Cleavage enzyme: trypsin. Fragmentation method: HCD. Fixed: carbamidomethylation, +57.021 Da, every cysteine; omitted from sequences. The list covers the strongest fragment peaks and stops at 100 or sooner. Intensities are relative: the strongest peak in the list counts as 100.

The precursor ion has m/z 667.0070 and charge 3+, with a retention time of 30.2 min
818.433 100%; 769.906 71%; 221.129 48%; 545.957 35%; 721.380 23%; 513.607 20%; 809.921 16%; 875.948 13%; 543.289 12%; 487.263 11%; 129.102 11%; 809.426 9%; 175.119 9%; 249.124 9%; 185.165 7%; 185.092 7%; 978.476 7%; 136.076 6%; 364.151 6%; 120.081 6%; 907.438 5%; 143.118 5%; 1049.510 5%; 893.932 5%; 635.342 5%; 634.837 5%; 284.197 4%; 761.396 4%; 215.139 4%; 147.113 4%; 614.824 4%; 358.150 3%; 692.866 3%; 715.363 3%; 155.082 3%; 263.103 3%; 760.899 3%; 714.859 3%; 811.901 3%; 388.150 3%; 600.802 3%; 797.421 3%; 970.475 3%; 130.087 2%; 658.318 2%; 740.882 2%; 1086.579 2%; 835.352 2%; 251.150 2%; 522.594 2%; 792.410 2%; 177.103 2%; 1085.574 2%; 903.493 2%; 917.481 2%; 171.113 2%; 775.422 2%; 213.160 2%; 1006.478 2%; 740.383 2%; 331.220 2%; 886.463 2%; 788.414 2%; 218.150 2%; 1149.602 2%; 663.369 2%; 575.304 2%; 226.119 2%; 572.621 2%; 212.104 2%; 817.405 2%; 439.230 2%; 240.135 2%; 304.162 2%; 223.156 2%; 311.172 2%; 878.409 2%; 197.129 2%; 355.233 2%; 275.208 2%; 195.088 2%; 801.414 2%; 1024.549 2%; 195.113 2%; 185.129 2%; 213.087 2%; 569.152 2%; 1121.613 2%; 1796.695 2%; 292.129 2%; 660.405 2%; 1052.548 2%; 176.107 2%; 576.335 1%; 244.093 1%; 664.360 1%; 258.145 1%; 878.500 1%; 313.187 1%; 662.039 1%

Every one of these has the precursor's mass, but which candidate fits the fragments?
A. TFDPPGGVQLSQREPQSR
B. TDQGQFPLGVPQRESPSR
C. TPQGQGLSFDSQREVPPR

A
Matched b and y ion counts: 11 for A, 1 for B and 1 for C.

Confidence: very high, 99%
Fragment annotation: imm(F) 120.081, int. PG 155.082, y1 175.119, int. DP-28 185.092, int. PP 195.113, int. PGG 212.104, int. DP 213.087, a2 221.129, int. PQ 226.119, b2 249.124, int. FD 263.103, int. PGGV 311.172, b3 364.151, int. PGGVQ 439.230, y4 487.263, y15^3 545.957, y10^2 614.824, y11^2 664.360, y12^2 692.866, y13^2 721.380, y14-18^2 760.899, y14-17^2 761.396, y14^2 769.906, y15-18^2 809.426, y15-17^2 809.921, y15^2 818.433, y16^2 875.948, y8-17 970.475